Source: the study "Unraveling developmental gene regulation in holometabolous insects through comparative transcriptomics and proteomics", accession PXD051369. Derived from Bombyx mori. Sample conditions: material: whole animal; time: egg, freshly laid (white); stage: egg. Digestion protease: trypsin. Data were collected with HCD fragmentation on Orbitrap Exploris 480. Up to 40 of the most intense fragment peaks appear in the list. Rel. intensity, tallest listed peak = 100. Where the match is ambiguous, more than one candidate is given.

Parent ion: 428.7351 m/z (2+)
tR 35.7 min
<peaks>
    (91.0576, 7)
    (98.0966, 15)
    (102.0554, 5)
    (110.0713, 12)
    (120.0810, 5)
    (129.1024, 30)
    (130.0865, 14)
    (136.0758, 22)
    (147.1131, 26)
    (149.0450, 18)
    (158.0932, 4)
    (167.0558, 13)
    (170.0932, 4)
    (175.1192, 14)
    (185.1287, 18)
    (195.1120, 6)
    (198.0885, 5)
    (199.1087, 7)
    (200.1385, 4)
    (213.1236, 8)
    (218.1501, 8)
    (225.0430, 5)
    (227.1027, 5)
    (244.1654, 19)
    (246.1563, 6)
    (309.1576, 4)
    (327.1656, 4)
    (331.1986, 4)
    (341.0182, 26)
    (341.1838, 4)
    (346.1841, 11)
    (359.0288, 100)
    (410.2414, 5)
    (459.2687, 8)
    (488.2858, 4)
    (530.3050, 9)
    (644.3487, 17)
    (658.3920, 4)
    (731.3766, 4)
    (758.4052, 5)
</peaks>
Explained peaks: 185.1287 a2, 644.3487 y6, 98.0966 a1, 175.1192 y1, 346.1841 y3, 530.3050 y5, 213.1236 b2, 459.2687 y4, 195.1120 b2-H2O, 327.1656 b3, 731.3766 y7, 309.1576 b3-H2O, 158.0932 y1-NH3
Matches: {"[+26.0157]-VSNAIGNR": "highly likely"}
PTMs: an acetaldehyde adduct on the N-terminus
Precursor error: -0.7 ppm
Intensity explained: 25%
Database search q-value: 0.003
Order taken from the database: G6-N7